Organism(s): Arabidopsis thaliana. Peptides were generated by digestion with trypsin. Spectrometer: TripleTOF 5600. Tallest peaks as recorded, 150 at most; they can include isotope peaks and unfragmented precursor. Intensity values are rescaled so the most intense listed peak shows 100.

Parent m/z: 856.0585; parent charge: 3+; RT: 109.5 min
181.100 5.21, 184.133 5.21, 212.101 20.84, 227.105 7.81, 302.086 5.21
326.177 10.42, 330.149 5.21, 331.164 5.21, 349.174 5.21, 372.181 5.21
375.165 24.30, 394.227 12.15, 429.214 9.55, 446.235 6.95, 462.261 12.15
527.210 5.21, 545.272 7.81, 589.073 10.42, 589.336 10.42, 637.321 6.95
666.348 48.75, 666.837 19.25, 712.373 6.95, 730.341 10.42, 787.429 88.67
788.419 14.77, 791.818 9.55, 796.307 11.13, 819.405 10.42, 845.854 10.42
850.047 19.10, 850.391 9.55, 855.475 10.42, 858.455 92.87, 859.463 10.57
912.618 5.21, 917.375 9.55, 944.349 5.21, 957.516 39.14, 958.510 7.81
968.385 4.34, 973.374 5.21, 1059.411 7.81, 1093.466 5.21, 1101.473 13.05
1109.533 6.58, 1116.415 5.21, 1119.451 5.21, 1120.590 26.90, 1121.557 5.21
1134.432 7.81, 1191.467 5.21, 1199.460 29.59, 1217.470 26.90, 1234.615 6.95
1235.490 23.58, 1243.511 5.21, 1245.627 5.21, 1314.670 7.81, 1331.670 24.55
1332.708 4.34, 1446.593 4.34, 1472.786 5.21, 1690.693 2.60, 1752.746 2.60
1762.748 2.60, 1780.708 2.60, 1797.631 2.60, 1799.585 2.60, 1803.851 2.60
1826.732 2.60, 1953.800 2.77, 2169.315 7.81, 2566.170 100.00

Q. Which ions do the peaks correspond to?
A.
mz,ion
2566.17,p
858.46,y8
787.43,y7
666.35,y12^2+
957.52,y9
1120.59,y10
1217.47,b11-H2O
1331.67,y12
375.17,int(PNY)
1235.49,b11
850.05,p-H2O^3+
462.26,y4
796.31,b14-H2O^2+
859.46,y8 M+1
819.41,b8-H3PO4
845.85,b15-H2O^2+
917.38,b8
227.11,int(PE)
545.27,int(PNYVA)
1059.41,b9-H2O
1134.43,b10
1314.67,y12-NH3
1234.62,y11
331.16,y3-H2O
349.17,y3
1116.42,b10-H2O
1446.59,b13
1690.69,b15-H2O
1762.75,b16-NH3
1803.85,y17-H3PO4

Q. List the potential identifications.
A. EDGLLHT[Phospho]AC[Carbamidomethyl]GTPNYVAPEVLSDK
P(correct): 99%